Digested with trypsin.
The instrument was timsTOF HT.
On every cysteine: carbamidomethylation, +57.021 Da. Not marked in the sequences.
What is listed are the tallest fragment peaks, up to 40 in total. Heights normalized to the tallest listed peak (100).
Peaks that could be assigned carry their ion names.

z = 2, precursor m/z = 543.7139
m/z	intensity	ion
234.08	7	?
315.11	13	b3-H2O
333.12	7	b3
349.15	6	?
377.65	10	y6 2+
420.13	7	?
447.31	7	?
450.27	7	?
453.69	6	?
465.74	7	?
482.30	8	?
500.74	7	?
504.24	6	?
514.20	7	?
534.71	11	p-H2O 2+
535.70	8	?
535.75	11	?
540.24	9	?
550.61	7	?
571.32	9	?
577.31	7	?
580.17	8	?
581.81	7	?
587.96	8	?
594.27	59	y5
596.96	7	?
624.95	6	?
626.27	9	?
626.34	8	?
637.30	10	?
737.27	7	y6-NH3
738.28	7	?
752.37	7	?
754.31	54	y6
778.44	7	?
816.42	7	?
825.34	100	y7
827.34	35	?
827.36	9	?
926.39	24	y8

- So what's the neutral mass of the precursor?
  That works out to 1085.413 Da: (m/z − 1.00728) × 2.

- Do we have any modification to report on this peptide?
  Modifications to report: none.

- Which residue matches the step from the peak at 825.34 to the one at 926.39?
  Gap: 101.05 | Match: threonine (T) | Residue mass: 101.05

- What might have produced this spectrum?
  CTACGMCVK, 99%

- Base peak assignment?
  You are looking at y7 at m/z 825.34, which corresponds to the last 7 residues (ACGMCVK), charge 1+.

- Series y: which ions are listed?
  y5, y6, y7 and y8.

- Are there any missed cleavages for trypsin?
  Zero missed sites.